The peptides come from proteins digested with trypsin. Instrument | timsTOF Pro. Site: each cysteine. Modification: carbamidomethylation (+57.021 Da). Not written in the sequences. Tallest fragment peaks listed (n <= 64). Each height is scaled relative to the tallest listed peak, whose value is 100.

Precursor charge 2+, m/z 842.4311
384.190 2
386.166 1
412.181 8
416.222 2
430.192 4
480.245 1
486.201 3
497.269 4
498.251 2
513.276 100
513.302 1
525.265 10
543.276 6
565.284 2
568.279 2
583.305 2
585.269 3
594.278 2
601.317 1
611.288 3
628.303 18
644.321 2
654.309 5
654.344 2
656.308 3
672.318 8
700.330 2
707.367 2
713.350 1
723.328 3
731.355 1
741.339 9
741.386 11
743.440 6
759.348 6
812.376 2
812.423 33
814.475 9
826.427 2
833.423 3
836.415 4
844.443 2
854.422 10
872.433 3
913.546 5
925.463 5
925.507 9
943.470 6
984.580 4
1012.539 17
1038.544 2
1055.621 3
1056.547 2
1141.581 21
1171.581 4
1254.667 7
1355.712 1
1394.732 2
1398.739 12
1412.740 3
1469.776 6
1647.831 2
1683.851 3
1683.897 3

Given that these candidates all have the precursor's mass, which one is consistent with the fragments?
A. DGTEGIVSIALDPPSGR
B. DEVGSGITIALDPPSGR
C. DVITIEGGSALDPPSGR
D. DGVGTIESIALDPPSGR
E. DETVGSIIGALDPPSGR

D, DGVGTIESIALDPPSGR.

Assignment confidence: firm, 99%
Marked peaks:
m/z 513.276: y5
m/z 812.423: y8
m/z 1141.581: y11
m/z 628.303: y6
m/z 1012.539: y10
m/z 741.386: y7
m/z 525.265: b6-H2O
m/z 854.422: b9-H2O
m/z 925.507: y9
m/z 741.339: b8-H2O
m/z 412.181: b5-H2O
m/z 672.318: b7
m/z 1254.667: y12
m/z 943.470: b10
m/z 759.348: b8
m/z 543.276: b6
m/z 654.309: b7-H2O
m/z 925.463: b10-H2O
m/z 1171.581: b12
m/z 430.192: b5
m/z 833.423: prec-H2O++
m/z 872.433: b9
m/z 1683.851: prec
m/z 1412.740: y14
m/z 1394.732: y14-H2O
m/z 416.222: y4
m/z 1038.544: b11-H2O
m/z 1056.547: b11
m/z 644.321: a7
m/z 844.443: a9
m/z 1355.712: y13
m/z 731.355: a8
Looks chimeric with: ITAPDMAAVAGAANVAIK, 2+, precursor 842.46. Ions: b5 498.251, b7 700.330, y8 743.440, y9 814.475, y10 913.546, y11 984.580, y12 1055.621, y15 1398.739, y16 1469.776